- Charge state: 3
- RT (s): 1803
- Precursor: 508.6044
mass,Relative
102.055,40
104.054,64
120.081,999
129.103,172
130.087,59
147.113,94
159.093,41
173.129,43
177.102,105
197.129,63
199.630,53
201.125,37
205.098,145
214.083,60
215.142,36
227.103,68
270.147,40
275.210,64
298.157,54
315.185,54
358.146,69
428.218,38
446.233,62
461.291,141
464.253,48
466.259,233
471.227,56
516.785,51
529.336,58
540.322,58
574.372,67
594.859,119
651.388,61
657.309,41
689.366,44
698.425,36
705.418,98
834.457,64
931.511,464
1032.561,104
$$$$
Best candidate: FGSSLTPEMIWKK - confident
Modified residues: none
Molecular formula: C71H110N16O19S
Mass error: +3.9 ppm
Bond coverage: 9 of 12
Source protein: CRISPR-associated protein TM1802 (Cas_TM1802) (SAMN02745219_03415, A0A1M6MEN3)
Location: 619-631
Neutral mass: 1522.791 Da
Specificity: one end was not made by the enzyme
Stretches of unproven order: F1-G2, S3-L5
Marked peaks: imm. E 102.055 | imm. M 104.054 | imm. F 120.081 | y1-H2O 129.103 | y1-NH3 130.087 | y1 147.113 | imm. W 159.093 | internal SL-CO 173.129 | a2 177.102 | internal SL 201.125 | b2 205.098 | internal PE 227.103 | y2 275.210 | internal WK 315.185 | internal PEM 358.146 | y3 461.291 | y7^2 466.259 | internal PEMI 471.227 | y8^2 516.785 | y4 574.372 | internal PEMIW 657.309 | y5 705.418 | y6 834.457 | y7 931.511 | y8 1032.561

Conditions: This sample is of Desulfofundulus sp. TPOSR origin. Experimental condition: strain: TPOSR (DSM 110707); genome: GCF_011393055.1; material: cells; treatment: lactate (20 mM) as electron donor; time: mid-exponential phase. Proteolysis: trypsin. MS/MS on Orbitrap Exploris 480, fragmentation by HCD.